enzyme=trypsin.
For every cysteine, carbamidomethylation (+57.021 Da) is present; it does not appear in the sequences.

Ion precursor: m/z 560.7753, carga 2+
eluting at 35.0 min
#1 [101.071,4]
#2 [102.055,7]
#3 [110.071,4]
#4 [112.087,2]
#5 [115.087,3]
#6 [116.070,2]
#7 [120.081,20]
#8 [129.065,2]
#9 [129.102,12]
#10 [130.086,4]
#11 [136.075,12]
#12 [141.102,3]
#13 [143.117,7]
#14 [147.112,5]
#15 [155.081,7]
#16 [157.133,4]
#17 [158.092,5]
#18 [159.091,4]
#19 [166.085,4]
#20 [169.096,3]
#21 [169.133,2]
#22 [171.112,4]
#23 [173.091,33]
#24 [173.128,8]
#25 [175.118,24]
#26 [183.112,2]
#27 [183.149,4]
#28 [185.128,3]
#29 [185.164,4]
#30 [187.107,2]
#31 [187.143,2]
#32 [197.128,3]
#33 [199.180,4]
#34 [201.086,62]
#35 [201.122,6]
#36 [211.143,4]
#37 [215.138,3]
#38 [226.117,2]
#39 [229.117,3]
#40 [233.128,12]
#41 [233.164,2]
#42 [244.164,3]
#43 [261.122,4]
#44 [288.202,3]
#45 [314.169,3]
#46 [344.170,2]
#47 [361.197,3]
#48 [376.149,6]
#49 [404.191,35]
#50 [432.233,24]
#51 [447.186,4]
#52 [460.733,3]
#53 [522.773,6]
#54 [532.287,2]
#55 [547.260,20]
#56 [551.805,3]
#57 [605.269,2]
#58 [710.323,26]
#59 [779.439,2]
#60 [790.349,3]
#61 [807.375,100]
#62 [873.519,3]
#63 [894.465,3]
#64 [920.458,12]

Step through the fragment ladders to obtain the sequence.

In neutral form, the 2+ precursor at m/z 560.7753 has a mass of 1119.536 Da.

y series, C-terminal residue first, counted from water plus a proton (19.018):
y1 175.118: +156.100 = R
y2 361.197: +186.079 = W
y3 432.233: +71.036 = A
y4 547.260: +115.027 = D
y5 710.323: +163.063 = Y
y6 807.375: +97.052 = P
y7 920.458: +113.083 = L/I
From the last y ion to the intact peptide (MH+): 200.09 = a mass that would fit A + E

In the b series, reading runs from the N-terminus and begins at a proton (1.007):
b2 201.086: +200.079 = a mass that would fit A + E
b3 314.169: +113.083 = L/I

These singly charged ions give only part of the sequence: [gap 200.079]LPYDAWR. Mass does not tell L from I, so L stands for either.

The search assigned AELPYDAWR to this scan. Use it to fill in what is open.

200.079 Da is AE, whose residues add up to 200.080.
Its calculated mass is 1119.535 Da, and the precursor gives 1119.536.

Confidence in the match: 99%
Annotation:
ion	m/z
y1	175.118
y2	361.197
y3	432.233
y4	547.260
y5	710.323
y6	807.375
y6++	404.191
y7	920.458
y7++	460.733
b2	201.086
b3	314.169
y1-NH3	158.092
y2-NH3	344.170
y6-NH3	790.349
a2	173.091
internal LP-CO	183.149
internal LP	211.143
internal PY-CO	233.128
internal PY	261.122
internal PYD	376.149
internal PYDA	447.186
immonium E	102.055
immonium R-NH3	112.087
immonium Y	136.075
immonium W	159.091